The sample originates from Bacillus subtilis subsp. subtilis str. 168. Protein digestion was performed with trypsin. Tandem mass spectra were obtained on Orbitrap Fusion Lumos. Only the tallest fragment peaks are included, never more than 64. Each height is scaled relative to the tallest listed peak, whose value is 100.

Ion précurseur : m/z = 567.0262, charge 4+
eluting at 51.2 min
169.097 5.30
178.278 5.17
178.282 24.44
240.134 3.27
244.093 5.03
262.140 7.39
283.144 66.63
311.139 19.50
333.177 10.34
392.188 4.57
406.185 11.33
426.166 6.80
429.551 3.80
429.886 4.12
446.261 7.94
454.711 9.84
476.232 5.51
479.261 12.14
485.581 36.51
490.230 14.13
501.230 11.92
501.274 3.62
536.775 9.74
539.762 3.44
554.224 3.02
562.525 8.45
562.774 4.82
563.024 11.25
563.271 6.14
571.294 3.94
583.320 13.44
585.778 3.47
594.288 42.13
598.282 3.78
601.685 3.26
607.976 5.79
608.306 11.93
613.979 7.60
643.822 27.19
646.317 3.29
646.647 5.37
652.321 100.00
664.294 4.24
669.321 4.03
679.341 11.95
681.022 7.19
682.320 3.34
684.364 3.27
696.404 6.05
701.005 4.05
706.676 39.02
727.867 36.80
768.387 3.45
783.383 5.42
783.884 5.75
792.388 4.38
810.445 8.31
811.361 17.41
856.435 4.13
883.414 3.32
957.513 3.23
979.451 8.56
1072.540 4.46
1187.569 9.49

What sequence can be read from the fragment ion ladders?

The neutral mass of the precursor (m/z 567.0262, 4+) is 2264.076 Da.

y series | from C-terminus | start H2O + H+ (19.018):
y2 262.140: +243.122 = a gap consistent with D + K, or R + S
y3 333.177: +71.037 = A
y4 446.261: +113.084 = L/I
y5 583.320: +137.059 = H
y6 696.404: +113.084 = L/I
y7 810.445: +114.041 = N
y8 957.513: +147.068 = F
y9 1072.540: +115.027 = D
y10 1187.569: +115.029 = D
Subtract the last y ion from the whole peptide (MH+): 1077.51 = an open gap

b series read N-terminus first; origin at a proton (1.007):
b2 311.139: +310.132 = a gap consistent with F + Y
b3 426.166: +115.027 = D
b4 554.224: +128.058 = Q
b5 682.320: +128.096 = K
b6 811.361: +129.041 = E
b8 979.451: +168.090 = a gap consistent with A + P

b 979.451 plus y 1187.569 differs from the neutral mass plus two protons by 99.07 = V

Together the steps give [gap 310.132]DQKE[gap 168.090]VDDFNLHLA[gap 243.122], with each open stretch written as its mass. Each L may be isoleucine.

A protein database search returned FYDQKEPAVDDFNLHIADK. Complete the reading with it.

310.132 Da is FY, whose residues add up to 310.132.
168.090 Da is PA, whose residues add up to 168.090.
243.122 Da is DK, whose residues add up to 243.122.
The whole peptide comes to 2264.075 Da, against 2264.076 measured.

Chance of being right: 99%
Annotation:
169.097  internal PA
244.093  internal DQ
262.140  y2
283.144  a2
311.139  b2
333.177  y3
406.185  b6²⁺
426.166  b3
429.551  y11³⁺
429.886  y11³⁺ iso1
446.261  y4
454.711  b7²⁺
479.261  y8²⁺
485.581  y13³⁺
490.230  b8²⁺
501.230  internal DQKE
536.775  y9²⁺
539.762  b9²⁺
554.224  b4
562.525  p-H2O⁴⁺
562.774  p-NH3⁴⁺
563.024  p-NH3⁴⁺ iso1
563.271  p-NH3⁴⁺ iso2
571.294  y15³⁺
583.320  y5
585.778  y10-NH3²⁺
594.288  y10²⁺
613.979  y16³⁺
643.822  y11²⁺
652.321  y17³⁺
679.341  y12²⁺
682.320  b5
696.404  y6
706.676  y18³⁺
727.867  y13²⁺
783.383  y14-H2O²⁺
783.884  y14-H2O²⁺ iso1
792.388  y14²⁺
810.445  y7
811.361  b6
856.435  y15²⁺
957.513  y8
979.451  b8
1072.540  y9
1187.569  y10